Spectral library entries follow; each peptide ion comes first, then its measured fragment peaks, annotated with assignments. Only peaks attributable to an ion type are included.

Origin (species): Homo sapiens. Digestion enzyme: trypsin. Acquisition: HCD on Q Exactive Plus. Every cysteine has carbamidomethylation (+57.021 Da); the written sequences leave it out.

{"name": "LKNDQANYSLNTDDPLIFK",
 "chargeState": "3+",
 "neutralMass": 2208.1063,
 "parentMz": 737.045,
 "peak_mz": [1175.63, 1062.55, 1045.53, 1044.54, 1034.49, 1017.48, 1016.48, 948.50, 847.46, 784.40, 670.36, 617.40, 523.27, 522.77, 441.20, 429.17, 407.27, 358.13, 326.17, 324.23, 294.18, 276.17, 242.19, 147.11, 136.08, 130.09, 129.10, 120.08],
 "rel": [6, 16, 13, 5, 9, 7, 6, 12, 12, 12, 5, 56, 6, 4, 6, 5, 12, 4, 5, 10, 34, 6, 8, 26, 100, 15, 61, 94],
 "label": ["y10", "y9", "y9-NH3", "y9-H2O", "b9", "b9-NH3", "b9-H2O", "y8", "y7", "b7", "b6", "y5", "y9-NH3(2+)", "y9-H2O(2+)", "int. DDPL", "int. NDQA", "y3", "int. NDQ", "int. DPL", "int. PLI", "y2", "y2-H2O", "b2", "y1", "imm Y", "y1-NH3", "y1-H2O", "imm F"]}
How sure: near certain